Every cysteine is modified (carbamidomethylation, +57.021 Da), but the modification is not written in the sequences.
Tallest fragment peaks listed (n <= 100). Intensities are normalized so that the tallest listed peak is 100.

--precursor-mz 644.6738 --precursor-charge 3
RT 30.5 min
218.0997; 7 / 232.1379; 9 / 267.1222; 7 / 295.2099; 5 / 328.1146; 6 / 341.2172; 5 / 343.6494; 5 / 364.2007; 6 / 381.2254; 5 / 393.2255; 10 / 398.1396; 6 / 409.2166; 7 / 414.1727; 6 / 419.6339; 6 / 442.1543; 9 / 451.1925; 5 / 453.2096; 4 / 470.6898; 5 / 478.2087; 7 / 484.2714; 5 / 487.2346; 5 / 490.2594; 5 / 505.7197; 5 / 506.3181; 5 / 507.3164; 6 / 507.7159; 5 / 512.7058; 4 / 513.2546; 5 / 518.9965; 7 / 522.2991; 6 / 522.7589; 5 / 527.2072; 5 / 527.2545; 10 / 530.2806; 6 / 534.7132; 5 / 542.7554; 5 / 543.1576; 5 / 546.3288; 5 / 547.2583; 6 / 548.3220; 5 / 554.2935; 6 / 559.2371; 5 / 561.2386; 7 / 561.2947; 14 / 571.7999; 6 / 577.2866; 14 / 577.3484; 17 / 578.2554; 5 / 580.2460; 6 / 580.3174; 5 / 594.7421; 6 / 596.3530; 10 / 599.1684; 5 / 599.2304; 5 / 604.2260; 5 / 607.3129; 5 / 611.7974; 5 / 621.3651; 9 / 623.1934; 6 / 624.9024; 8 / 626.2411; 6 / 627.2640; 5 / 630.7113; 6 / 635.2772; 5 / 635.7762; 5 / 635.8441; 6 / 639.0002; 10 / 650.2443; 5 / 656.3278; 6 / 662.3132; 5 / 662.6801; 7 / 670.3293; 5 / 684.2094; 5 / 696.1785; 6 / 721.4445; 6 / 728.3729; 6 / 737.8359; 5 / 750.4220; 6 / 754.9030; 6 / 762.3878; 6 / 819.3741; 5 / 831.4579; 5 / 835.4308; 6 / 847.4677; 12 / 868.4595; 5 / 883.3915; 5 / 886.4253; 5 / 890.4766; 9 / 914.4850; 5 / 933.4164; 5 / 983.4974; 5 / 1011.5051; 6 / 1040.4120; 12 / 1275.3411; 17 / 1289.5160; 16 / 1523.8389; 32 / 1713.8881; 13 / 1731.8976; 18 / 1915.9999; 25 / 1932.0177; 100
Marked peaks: y3+ = 393.2255, y4+ = 506.3181, y5+ = 577.3484, y8+ = 890.4766, y13++ = 762.3878, y14+++ = 554.2935, y15+ = 1731.8976, b4+ = 409.2166, y15-H2O+ = 1713.8881, b9-NH3++ = 513.2546, b10-NH3++ = 577.2866, b15-NH3++ = 835.4308, a4+ = 381.2254, p-NH3+++ = 639.0002, p+ = 1932.0177
Best match: LSAHYDKINQNAALFAR (0.90)
Error: -0.9 ppm; Share of listed intensity explained: 29%; Bond coverage: 7 of 16; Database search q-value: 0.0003; Protein's organism: Caulobacter vibrioides; Measured neutral mass: 1931.000 Da

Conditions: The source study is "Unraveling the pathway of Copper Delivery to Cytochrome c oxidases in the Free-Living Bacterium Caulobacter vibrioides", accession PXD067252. The analysed material came from Caulobacter vibrioides NA1000. Conditions of this sample: strain: NA1000; material: whole cells. Cleavage enzyme: trypsin. Which instrument? timsTOF Pro.